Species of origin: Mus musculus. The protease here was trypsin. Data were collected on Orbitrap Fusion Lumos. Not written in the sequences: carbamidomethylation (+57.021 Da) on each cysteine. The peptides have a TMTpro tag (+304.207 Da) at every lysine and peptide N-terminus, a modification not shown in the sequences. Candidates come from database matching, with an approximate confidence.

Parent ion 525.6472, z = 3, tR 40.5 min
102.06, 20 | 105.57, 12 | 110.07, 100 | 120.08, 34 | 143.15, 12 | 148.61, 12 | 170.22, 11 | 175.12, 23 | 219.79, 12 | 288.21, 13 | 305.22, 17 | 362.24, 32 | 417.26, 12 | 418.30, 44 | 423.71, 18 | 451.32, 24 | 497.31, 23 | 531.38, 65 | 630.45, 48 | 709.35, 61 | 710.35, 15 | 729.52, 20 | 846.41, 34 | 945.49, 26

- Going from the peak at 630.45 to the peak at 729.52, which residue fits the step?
  The gap is 99.07, which matches valine (V), residue mass 99.07.

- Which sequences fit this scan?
  LLVVHYEELR, probability 99%

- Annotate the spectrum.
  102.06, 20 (imm E) | 105.57, 12 (unknown) | 110.07, 100 (imm H) | 120.08, 34 (unknown) | 143.15, 12 (unknown) | 148.61, 12 (unknown) | 170.22, 11 (unknown) | 175.12, 23 (y1) | 219.79, 12 (unknown) | 288.21, 13 (y2) | 305.22, 17 (whole tag) | 362.24, 32 (unknown) | 417.26, 12 (unknown) | 418.30, 44 (b1) | 423.71, 18 (y6++) | 451.32, 24 (unknown) | 497.31, 23 (unknown) | 531.38, 65 (b2) | 630.45, 48 (b3) | 709.35, 61 (y5) | 710.35, 15 (unknown) | 729.52, 20 (b4) | 846.41, 34 (y6) | 945.49, 26 (y7)

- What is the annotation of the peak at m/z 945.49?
  m/z: 945.49 | Ion: y7 | Description: the last 7 residues (VHYEELR), charge 1+

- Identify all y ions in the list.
  y1, y2, y5, y6 and y7.

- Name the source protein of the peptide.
  Sialate:O-sulfotransferase 1 (Wscd1, Q80XH4), residues 482 to 491.

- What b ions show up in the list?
  b1, b2, b3 and b4.